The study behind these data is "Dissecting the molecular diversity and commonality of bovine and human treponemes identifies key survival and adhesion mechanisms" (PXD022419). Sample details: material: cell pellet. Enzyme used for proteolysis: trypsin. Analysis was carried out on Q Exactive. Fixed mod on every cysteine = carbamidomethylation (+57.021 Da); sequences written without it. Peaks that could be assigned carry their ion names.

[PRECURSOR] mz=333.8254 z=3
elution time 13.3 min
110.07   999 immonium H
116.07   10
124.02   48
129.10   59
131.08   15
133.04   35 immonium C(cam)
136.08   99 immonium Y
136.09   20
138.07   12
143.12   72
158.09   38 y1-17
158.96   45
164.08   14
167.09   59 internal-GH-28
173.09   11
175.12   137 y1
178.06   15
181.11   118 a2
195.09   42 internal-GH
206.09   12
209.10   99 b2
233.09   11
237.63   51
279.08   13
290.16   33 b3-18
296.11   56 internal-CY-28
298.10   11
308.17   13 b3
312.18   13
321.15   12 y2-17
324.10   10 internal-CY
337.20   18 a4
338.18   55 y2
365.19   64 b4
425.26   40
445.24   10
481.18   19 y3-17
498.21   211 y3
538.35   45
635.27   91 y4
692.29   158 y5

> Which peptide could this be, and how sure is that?
HAVGHCYR
Confidence: 99%